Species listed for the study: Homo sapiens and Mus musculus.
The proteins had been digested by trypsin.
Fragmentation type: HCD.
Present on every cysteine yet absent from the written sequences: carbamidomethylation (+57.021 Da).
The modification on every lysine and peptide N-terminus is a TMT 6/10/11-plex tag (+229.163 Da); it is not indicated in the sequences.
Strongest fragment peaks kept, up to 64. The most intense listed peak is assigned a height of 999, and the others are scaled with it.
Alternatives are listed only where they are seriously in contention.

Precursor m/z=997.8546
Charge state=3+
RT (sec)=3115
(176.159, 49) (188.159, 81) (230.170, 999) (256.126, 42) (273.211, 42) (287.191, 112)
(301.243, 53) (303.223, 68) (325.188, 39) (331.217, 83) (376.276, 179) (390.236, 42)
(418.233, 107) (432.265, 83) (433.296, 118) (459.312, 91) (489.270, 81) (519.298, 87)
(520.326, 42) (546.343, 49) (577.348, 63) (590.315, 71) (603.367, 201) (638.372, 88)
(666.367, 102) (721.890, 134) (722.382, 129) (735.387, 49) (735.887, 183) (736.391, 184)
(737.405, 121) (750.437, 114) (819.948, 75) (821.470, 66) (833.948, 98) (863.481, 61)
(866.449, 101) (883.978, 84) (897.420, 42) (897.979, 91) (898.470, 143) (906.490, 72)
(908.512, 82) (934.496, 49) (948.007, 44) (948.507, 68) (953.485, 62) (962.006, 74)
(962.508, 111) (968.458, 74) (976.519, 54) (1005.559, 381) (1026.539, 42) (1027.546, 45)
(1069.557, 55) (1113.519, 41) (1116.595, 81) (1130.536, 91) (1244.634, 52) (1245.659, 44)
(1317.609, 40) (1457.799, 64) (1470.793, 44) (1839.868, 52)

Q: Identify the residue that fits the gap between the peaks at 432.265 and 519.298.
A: The match is serine (S): gap 87.033, residue mass 87.032.

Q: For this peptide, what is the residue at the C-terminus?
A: Lysine, symbol K.

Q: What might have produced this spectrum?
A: TTSFAESCKPVQQPSAFGSM[Oxidation]K
Reliability: 99%

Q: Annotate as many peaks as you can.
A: 230.170 tag ion; 1005.559 y8-CH4SO; 603.367 y4-CH4SO; 736.391 b9 2+ isotope; 735.887 b9 2+; 376.276 y1; 737.405 b5; 750.437 y5-CH4SO; 962.508 b13 2+ isotope; 666.367 b4; 866.449 b6; 833.948 b11 2+; 459.312 y2-CH4SO; 897.979 b12 2+; 638.372 a4; 519.298 b3; 432.265 b2; 331.217 b1; 908.512 y7-CH4SO; 962.006 b13 2+; 303.223 a1; 821.470 y6-CH4SO; 1457.799 y12-CH4SO; 953.485 b7; 1069.557 y8; 976.519 p-CH4SO 3+; 546.343 y3-CH4SO; 1113.519 b8; 325.188 internal PVQ

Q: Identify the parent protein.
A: Glycogen synthase kinase-3 beta (GSK3B, P49841, Homo sapiens), residues 7 to 27 (shared; other genes: 1).

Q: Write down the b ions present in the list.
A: b1, b2, b3, b4, b5, b6, b7, b8, b9, b11, b12 and b13.

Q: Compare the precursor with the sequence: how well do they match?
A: Expected m/z 997.8556; deviation -1.0 ppm.

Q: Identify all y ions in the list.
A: y1 and y8.